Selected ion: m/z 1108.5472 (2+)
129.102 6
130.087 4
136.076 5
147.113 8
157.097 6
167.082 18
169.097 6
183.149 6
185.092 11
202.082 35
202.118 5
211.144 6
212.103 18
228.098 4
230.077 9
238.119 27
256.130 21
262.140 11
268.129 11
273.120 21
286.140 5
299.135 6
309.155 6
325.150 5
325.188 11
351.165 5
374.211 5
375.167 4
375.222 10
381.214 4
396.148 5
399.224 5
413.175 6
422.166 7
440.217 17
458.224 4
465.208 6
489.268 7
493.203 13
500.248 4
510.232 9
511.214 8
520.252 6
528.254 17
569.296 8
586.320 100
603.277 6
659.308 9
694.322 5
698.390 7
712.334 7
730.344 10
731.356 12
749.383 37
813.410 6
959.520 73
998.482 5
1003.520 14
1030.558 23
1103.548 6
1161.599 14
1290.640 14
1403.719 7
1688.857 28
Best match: SNAPSAPSTLEMAPIYPNIDK
ID confidence: 99%
PTMs: none
Formula: C97H154N24O33S
Precursor mass error: -1.5 ppm
Intensity explained: 78%
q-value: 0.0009
Residues the ladder does not order: S1-N2, P4-A6, P7-T9, P14-I15
Fragment annotation: 147.113 [y1], 262.140 [y2], 375.222 [y3], 489.268 [y4], 586.320 [y5], 749.383 [y6], 959.520 [y8], 1030.558 [y9], 1161.599 [y10], 1290.640 [y11], 1403.719 [y12], 1688.857 [y15], 202.082 [b2], 273.120 [b3], 129.102 [y1-H2O], 130.087 [y1-NH3], 569.296 [y5-NH3], 510.232 [b6-H2O], 511.214 [b6-NH3], 694.322 [b8-H2O], 157.097 [PS-CO internal], 167.082 [PS-H2O internal], 169.097 [AP internal], 183.149 [PI-CO internal], 185.092 [PS internal], 211.144 [PI internal], 212.103 [PN internal], 238.119 [APS-H2O internal], 256.130 [APS internal], 268.129 [PST-H2O internal], 286.140 [PST internal], 325.188 [PNI internal], 374.211 [PIY internal], 375.167 [YPN internal], 399.224 [PSTL internal], 440.217 [PNID internal], 659.308 [PSTLEM internal], 698.390 [PIYPNI internal], 136.076 [Y immonium]

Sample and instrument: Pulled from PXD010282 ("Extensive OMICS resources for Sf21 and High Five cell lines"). Species listed for the study: Spodoptera frugiperda and Trichoplusia ni. Recorded for this sample: strain: Sf21; material: cells; extract: tryptic peptides, high pH reversed-phase prefractionated; method: MaxQuant Andromeda peak list, HCD FTMS. Digested with trypsin. Multiply charged fragments may be listed at their singly charged m/z, since the data were charge-deconvoluted.